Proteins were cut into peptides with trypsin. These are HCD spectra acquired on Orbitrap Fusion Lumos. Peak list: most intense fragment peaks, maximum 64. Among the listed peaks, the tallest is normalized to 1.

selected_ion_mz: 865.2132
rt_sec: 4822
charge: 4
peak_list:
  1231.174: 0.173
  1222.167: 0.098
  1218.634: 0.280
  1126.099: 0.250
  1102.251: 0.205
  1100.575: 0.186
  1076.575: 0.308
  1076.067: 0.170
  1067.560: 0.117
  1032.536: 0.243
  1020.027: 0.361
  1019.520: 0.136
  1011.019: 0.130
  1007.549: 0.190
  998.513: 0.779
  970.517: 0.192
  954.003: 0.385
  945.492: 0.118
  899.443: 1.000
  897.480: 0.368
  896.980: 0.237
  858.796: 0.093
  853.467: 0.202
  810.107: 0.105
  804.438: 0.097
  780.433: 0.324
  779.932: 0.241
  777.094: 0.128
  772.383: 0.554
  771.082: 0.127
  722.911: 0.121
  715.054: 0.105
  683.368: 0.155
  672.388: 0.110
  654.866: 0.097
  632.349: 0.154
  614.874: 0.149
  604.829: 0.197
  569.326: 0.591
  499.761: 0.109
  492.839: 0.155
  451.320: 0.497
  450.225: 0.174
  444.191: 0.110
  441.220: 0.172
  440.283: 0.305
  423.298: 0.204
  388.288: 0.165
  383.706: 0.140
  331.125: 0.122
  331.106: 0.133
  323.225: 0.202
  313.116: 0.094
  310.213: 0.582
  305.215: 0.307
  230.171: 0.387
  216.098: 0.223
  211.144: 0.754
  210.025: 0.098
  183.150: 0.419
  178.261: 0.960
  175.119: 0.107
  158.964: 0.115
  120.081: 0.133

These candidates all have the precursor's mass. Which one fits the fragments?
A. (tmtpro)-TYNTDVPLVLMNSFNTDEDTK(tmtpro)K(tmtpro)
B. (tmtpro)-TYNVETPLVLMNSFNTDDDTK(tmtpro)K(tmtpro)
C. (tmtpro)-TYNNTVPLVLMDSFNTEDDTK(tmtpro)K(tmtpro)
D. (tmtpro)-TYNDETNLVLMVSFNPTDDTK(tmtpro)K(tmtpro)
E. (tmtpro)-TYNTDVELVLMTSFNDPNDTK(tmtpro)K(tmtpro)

(tmtpro)-TYNTDVPLVLMNSFNTDEDTK(tmtpro)K(tmtpro) (A). Matched b and y ions stand at 15 for A, 4 for B, 13 for C, 4 for D and 6 for E.

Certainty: 0.99
Matched peaks: y1+ = 451.320 | y3++ = 492.839 | y5++ = 614.874 | y6++ = 672.388 | y7++ = 722.911 | y8++ = 779.932 | y9++ = 853.467 | y10++ = 896.980 | y11++ = 954.003 | y12++ = 1019.520 | y13++ = 1076.067 | b2+ = 569.326 | b3+ = 683.368 | b5+ = 899.443 | b6+ = 998.513 | y11-NH3++ = 945.492 | y12-NH3++ = 1011.019 | y13-NH3++ = 1067.560 | y16-NH3++ = 1222.167 | a6+ = 970.517 | VPL internal = 310.213 | NTD-H2O internal = 313.116 | NTD internal = 331.125 | PLVL internal = 423.298 | Imm-F = 120.081 | whole tag = 305.215 | y8++ isotope = 780.433 | y10++ isotope = 897.480 | y13++ isotope = 1076.575